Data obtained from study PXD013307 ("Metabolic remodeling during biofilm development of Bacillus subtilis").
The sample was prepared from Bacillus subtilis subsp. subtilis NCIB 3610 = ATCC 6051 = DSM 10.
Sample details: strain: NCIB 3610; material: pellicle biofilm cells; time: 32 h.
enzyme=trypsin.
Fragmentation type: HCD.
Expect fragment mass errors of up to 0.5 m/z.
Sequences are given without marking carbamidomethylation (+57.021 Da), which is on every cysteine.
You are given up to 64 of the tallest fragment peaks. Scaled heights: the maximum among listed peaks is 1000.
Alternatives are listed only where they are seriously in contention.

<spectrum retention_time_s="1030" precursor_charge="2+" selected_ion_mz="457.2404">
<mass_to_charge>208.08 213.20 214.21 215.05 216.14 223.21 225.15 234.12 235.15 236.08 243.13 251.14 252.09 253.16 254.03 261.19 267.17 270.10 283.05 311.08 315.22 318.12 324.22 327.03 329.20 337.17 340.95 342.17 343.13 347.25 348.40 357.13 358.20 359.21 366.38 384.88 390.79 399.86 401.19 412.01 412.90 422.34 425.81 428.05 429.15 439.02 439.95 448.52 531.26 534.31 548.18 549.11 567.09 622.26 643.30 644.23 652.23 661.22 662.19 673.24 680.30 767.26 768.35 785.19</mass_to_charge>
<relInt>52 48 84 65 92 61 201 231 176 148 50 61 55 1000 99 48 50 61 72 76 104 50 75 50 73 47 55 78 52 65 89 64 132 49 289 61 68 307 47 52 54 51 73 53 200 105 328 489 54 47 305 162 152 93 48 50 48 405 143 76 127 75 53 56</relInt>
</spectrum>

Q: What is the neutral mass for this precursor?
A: 912.466 Da = 2 × (m/z − 1.00728).

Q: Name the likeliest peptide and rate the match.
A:
1) DHISNLSK | near certain, 99%

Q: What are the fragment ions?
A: 234.12 (y2+); 347.25 (y3+); 548.18 (y5+); 661.22 (y6+); 399.86 (y7++); 253.16 (b2+); 366.38 (b3+); 567.09 (b5+); 680.30 (b6+); 767.26 (b7+); 216.14 (y2-H2O+); 329.20 (y3-H2O+); 531.26 (y5-NH3+); 643.30 (y6-H2O+); 225.15 (a2+); 448.52 (precursor-H2O++); 662.19 (y6+ M+1)

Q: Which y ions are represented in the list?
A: y2, y3, y5, y6 and y7.

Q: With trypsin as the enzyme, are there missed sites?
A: No, none.